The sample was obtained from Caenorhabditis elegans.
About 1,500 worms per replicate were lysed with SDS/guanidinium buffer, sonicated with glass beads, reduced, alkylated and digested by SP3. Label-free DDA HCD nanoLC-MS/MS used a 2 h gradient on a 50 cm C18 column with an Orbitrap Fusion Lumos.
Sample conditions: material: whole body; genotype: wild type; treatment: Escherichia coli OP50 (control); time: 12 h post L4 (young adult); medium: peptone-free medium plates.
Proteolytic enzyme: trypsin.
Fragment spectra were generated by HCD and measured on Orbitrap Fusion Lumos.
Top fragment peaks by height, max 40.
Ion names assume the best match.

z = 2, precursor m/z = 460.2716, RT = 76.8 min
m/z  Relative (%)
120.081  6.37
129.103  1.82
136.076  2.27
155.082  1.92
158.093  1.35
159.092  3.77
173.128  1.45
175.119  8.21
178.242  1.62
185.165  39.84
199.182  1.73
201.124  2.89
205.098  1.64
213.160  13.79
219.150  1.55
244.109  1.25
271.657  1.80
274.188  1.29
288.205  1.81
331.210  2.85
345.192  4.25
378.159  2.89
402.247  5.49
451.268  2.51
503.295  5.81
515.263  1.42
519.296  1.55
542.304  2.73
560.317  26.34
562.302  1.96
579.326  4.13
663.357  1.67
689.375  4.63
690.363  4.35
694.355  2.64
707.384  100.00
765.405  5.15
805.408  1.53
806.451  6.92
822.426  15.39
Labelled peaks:
175.119	y1
274.188	y2
331.210	y3
402.247	y4
503.295	y5
560.317	y6
707.384	y7
806.451	y8
213.160	b2
158.093	y1-NH3
542.304	y6-H2O
271.657	y6-H2O²⁺
689.375	y7-H2O
690.363	y7-NH3
345.192	y7-H2O²⁺
185.165	a2
451.268	precursor-H2O²⁺
205.098	int. FG
120.081	imm F
Peptide: LVFGTAGVR 0.99
Modified residues: none
Calculated monoisotopic mass: 918.5287 Da
Error: -0.1 ppm
Explained intensity: 80%
Protein: Phosphoglucomutase-2 (pgm-2, O45934)
Species: Caenorhabditis elegans
Neutral mass: 918.529 Da
Order not fixed by the main ion series: none